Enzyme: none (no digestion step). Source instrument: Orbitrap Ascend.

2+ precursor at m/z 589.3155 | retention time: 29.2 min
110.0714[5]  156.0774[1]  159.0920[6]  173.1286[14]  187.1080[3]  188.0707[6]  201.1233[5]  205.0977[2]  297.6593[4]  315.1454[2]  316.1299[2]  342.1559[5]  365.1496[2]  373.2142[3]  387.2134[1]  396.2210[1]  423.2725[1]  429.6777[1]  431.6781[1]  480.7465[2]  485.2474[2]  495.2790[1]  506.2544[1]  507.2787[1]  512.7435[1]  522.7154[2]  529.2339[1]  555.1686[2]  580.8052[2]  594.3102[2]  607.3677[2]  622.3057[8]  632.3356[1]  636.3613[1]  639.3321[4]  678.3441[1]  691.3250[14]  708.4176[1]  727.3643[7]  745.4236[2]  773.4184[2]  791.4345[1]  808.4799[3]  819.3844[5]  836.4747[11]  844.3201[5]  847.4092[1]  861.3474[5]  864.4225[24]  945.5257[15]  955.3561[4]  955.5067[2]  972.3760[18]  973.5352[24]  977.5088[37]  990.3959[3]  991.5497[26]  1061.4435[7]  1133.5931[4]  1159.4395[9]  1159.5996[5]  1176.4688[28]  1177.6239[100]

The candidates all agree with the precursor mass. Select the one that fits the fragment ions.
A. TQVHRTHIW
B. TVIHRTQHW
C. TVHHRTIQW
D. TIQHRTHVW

Answer: B, TVIHRTQHW.

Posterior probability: 0.99
Assigned peaks:
m/z 110.07: immonium H
m/z 159.09: immonium W
m/z 173.13: a2
m/z 201.12: b2
m/z 205.10: y1
m/z 342.16: y2
m/z 480.75: y7-NH3++
m/z 580.81: parent-NH3++
m/z 607.37: b5
m/z 708.42: b6
m/z 727.36: y5
m/z 808.48: a7
m/z 836.47: b7
m/z 864.42: y6
m/z 973.54: b8
m/z 977.51: y7
m/z 1177.62: parent